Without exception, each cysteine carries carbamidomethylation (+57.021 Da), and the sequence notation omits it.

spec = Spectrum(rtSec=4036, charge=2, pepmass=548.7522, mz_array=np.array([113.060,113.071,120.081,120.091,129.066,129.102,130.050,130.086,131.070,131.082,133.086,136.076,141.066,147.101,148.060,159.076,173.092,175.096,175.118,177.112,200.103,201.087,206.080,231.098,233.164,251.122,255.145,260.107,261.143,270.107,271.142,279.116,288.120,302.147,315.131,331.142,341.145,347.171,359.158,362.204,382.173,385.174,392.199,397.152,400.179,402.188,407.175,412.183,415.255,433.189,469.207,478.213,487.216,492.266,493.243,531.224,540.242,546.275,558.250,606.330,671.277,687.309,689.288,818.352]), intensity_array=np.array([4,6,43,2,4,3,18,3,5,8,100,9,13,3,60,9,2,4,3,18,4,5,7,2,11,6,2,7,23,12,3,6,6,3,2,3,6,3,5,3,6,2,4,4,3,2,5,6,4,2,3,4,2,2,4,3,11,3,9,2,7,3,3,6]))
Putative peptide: GTEAAGAMFLE
Confidence in the match: firm
Mods: none; Formula: C47H73N11O17S; Monoisotopic mass: 1095.4907 Da; Matched intensity: 56%; Cleavages seen: 8 of 10; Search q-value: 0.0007; Source protein: Alpha-1-antitrypsin (SERPINA1, P01009); Organism: Homo sapiens; Measured neutral mass: 1095.490 Da; Termini: one end was not made by the enzyme; Order not shown by the fragments: G1-T2, A5-G6
Assignments: 120.081 = imm(F), 129.066 = int. AG, 130.050 = y1-H2O, 131.082 = a2, 141.066 = b2-H2O, 148.060 = y1, 159.076 = b2, 173.092 = int. EA-CO, 200.103 = int. AAG, 201.087 = int. EA, 231.098 = int. TE, 251.122 = int. MF-CO, 260.107 = int. GAM, 261.143 = y2, 270.107 = b3-H2O, 271.142 = int. AAGA, 279.116 = int. MF, 288.120 = b3, 331.142 = int. AGAM, 341.145 = b4-H2O, 359.158 = b4, 392.199 = int. MFL, 407.175 = int. GAMF, 412.183 = b5-H2O, 469.207 = b6-H2O, 487.216 = b6, 540.242 = precursor-NH3++, 558.250 = b7, 671.277 = b8-H2O, 689.288 = b8, 818.352 = b9-H2O

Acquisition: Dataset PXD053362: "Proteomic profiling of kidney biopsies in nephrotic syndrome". The biological material was derived from Homo sapiens. The protease used was trypsin. Recorded with HCD fragmentation (instrument: Orbitrap Exploris 480).